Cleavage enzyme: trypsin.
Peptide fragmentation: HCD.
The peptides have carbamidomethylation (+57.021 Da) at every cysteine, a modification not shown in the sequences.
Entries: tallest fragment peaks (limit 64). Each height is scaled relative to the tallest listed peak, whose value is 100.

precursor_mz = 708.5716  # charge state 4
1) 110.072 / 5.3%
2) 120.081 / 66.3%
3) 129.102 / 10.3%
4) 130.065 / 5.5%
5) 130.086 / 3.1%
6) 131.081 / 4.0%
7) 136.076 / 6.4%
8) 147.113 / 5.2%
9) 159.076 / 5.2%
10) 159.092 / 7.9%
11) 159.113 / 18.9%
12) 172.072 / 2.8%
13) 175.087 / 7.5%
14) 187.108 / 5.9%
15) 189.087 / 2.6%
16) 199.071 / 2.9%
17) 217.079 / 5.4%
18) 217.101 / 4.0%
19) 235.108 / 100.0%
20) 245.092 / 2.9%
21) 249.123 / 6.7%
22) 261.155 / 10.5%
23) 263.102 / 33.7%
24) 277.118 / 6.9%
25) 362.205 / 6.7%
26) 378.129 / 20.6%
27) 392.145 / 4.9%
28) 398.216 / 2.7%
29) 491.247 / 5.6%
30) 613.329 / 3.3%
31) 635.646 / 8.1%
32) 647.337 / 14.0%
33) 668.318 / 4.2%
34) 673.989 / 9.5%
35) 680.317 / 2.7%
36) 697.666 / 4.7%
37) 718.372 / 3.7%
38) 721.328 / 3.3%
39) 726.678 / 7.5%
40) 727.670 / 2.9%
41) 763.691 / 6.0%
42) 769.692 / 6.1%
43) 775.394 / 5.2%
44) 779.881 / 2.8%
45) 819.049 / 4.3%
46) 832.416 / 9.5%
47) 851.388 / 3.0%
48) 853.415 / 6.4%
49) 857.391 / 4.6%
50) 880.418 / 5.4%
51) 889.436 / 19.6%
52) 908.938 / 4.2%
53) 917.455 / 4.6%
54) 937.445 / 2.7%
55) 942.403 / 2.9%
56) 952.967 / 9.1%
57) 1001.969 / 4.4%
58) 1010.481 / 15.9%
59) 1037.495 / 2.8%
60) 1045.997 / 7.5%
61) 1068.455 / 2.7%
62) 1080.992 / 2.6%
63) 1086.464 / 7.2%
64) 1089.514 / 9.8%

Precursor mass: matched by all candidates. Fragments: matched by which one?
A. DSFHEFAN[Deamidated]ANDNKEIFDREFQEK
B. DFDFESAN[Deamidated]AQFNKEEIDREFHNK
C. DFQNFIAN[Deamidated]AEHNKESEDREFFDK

(B)
In terms of matched b and y ions, the counts are 2 for A, 18 for B and 3 for C.

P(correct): 98%
Fragment annotation:
| m/z | ion |
|---|---|
| 235.108 | a2 |
| 120.081 | imm(F) |
| 263.102 | b2 |
| 378.129 | b3 |
| 1010.481 | y16 2+ |
| 261.155 | y2 |
| 129.102 | y1-H2O |
| 1089.514 | y18 2+ |
| 673.989 | y16 3+ |
| 952.967 | y15 2+ |
| 635.646 | y15 3+ |
| 726.678 | y18 3+ |
| 1045.997 | y17 2+ |
| 277.118 | int FE |
| 249.123 | int FE-CO |
| 853.415 | y13 2+ |
| 769.692 | y19 3+ |
| 110.072 | imm(H) |
| 147.113 | y1 |
| 159.076 | int SA |
| 392.145 | int DFE |
| 697.666 | y17 3+ |
| 917.455 | y14 2+ |
| 1001.969 | y16-NH3 2+ |
| 908.938 | y14-NH3 2+ |
| 131.081 | y2 2+ |
| 130.086 | y1-NH3 |
| 245.092 | b2-H2O |
| 779.881 | y12 2+ |
| 398.216 | y3 |
| 1080.992 | y18-NH3 2+ |